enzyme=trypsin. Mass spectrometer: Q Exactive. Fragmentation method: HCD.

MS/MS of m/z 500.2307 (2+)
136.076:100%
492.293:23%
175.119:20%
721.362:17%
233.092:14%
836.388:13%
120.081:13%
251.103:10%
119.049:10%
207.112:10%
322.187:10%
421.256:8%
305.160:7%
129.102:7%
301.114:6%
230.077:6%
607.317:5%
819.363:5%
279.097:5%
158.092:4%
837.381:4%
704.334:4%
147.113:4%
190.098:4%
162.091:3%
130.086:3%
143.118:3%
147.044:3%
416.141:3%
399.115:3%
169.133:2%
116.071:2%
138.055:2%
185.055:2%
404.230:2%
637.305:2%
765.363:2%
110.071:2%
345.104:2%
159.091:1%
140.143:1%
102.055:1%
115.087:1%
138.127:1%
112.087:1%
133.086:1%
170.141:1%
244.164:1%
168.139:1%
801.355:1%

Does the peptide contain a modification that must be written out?
No, there is none to report.

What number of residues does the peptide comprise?
8 residues.

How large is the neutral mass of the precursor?
998.447 Da, calculated as (m/z − 1.00728) × 2.

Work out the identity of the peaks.
imm. R-NH3: 112.087
imm. F: 120.081
imm. Y: 136.076
y_1-NH3: 158.092
y_1: 175.119
internal DN: 230.077
a_2: 251.103
b_2: 279.097
internal NDA: 301.114
y_2-NH3: 305.160
y_2: 322.187
internal DND: 345.104
y_3-NH3: 404.230
internal DNDA: 416.141
y_3: 421.256
y_4: 492.293
y_5: 607.317
y_6-NH3: 704.334
y_6: 721.362
y_7-NH3: 819.363
y_7: 836.388

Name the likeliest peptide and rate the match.
YDNDAVFR (0.99)

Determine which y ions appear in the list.
y1, y2, y3, y4, y5, y6 and y7.

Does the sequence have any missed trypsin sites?
There are none.

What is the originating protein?
GLOBIN domain-containing protein (A0A7I5EC57), residues 97 to 104 (other genes whose proteins hold it: 1).